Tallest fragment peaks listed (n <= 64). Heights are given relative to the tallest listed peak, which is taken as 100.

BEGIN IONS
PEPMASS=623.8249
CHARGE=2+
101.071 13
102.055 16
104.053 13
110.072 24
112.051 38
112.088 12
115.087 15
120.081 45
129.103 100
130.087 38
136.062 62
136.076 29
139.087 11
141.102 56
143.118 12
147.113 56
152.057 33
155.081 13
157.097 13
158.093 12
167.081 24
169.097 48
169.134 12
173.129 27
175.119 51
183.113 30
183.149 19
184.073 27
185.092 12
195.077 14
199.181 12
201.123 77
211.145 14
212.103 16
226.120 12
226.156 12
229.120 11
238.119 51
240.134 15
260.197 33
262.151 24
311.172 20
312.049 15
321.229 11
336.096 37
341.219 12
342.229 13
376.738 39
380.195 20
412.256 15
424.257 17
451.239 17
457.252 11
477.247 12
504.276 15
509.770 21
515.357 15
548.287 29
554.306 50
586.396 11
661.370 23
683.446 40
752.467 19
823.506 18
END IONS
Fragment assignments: a1 = 102.055 | y1-H2O = 129.103 | y1-NH3 = 130.087 | y1 = 147.113 | a2 = 201.123 | b2 = 229.120 | internal-PAA = 240.134 | y2 = 260.197 | internal-PAAA = 311.172 | internal-PAS[+79.9663] = 336.096 | y7++ = 342.229 | y8-H3PO4++ = 376.738 | y9-H3PO4++ = 412.256 | internal-PAAAI = 424.257 | y10++ = 509.770 | y5 = 515.357 | y6 = 586.396 | y7 = 683.446 | y8-H3PO4 = 752.467 | y9-H3PO4 = 823.506
Call: EVPAS[+79.9663]PAAAILK
Match confidence: 0.99
Modified residues: phosphorylation on S5
Formula: C53H92N13O19P
Matched intensity: 38%
Backbone bonds with an ion: 6 of 11
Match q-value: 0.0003
Source protein: Vacuolar assembly protein (NCU05902, Q7S403)

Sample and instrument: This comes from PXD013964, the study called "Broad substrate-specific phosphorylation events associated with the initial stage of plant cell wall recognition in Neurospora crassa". Origin (species): Neurospora crassa. The sample: strain: FGSC 2489; genotype: wild type; medium: Vogel's salts, pre-grown on 2% sucrose; treatment: D-galacturonic acid + L-rhamnose; dose: 1 mM each; time: 2 minute; extract: IMAC phosphopeptide enrichment. The protease used was trypsin. Data were collected on Q Exactive.